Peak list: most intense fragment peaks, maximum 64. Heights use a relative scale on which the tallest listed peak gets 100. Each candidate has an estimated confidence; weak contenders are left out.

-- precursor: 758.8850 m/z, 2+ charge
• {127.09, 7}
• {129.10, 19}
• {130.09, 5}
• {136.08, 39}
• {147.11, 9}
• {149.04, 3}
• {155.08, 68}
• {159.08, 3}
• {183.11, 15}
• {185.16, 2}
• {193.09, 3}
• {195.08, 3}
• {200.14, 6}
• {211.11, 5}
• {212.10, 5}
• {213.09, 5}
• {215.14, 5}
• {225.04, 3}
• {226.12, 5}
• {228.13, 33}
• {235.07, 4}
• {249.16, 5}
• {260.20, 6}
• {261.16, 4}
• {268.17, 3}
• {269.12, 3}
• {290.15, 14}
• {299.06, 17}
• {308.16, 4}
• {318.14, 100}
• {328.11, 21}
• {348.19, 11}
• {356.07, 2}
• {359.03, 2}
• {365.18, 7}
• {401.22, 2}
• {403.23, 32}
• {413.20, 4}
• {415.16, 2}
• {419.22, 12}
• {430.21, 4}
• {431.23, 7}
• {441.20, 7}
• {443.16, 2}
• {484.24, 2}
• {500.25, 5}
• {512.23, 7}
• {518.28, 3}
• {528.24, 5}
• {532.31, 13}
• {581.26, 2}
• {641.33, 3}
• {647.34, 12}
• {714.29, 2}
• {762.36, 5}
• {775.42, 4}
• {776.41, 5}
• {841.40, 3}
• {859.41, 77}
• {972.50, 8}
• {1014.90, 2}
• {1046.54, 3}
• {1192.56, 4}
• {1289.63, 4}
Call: INPGYLPDDLASNK
Posterior probability: 99%
Modifications: none
Formula: C67H105N17O23
Calculated monoisotopic mass: 1515.7569 Da
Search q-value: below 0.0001
From protein: Acetyltransferase family protein (BG04_2821, A0A0B6ANT6)
Position in protein: 176-189
Species: Priestia megaterium
Order not shown by the fragments: I1-N2, G4-Y5
Peak labels: y1 (147.11) | y2 (261.16) | y3 (348.19) | y4 (419.22) | y5 (532.31) | y6 (647.34) | y7 (762.36) | y8 (859.41) | y8 2+ (430.21) | y9 (972.50) | y11 (1192.56) | y12 (1289.63) | b2 (228.13) | y1-H2O (129.10) | y1-NH3 (130.09) | y4-H2O (401.22) | y8-H2O (841.40) | b2-NH3 (211.11) | b3-NH3 (308.16) | b4-NH3 (365.18) | b5-NH3 (528.24) | b6-NH3 (641.33) | a2 (200.14) | int NPG (269.12) | int PGY (318.14) | int PDD (328.11) | int PGYL (431.23) | int LPDD (441.20) | int PDDLA (512.23) | imm Y (136.08)

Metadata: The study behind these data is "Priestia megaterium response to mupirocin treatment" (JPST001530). The sample comes from Priestia megaterium NBRC 15308 = ATCC 14581. Experimental condition: strain: NBRC 15308 (ATCC 14581). The digesting enzyme was trypsin. Tandem mass spectra were obtained on Q Exactive.